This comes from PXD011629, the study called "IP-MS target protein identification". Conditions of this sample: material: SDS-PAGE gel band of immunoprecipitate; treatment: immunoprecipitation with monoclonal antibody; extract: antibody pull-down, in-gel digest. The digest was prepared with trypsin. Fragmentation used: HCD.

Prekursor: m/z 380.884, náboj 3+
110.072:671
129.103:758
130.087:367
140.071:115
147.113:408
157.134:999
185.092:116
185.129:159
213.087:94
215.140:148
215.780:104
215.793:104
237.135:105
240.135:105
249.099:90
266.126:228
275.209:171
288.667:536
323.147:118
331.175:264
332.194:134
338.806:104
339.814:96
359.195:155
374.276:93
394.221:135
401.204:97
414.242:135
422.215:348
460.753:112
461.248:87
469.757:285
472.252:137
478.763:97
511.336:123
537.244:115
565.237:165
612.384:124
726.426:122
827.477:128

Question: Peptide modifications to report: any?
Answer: Nope.

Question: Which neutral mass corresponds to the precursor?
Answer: The expression (m/z − 1.00728) × 3 evaluates to 1139.630 Da.

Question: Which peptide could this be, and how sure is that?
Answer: ALETNTHVKK 99%

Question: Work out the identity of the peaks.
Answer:
* 110.072 = immonium H
* 129.103 = y1-H2O
* 130.087 = y1-NH3
* 147.113 = y1
* 157.134 = a2
* 185.129 = b2
* 237.135 = internal HV
* 275.209 = y2
* 374.276 = y3
* 414.242 = y7++
* 469.757 = y8-H2O++
* 478.763 = y8++
* 511.336 = y4
* 612.384 = y5
* 726.426 = y6
* 827.477 = y7

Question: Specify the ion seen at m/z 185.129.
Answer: m/z 185.129 is identified as b2, representing the first 2 residues (AL), charge 1+.

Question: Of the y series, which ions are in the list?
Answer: y1, y2, y3, y4, y5, y6, y7 and y8.

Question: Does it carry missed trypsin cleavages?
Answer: The count is 1, after K9.

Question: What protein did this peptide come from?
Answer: Tropomodulin-2 (TMOD2, Q9NZR1, Homo sapiens), residues 221 to 230.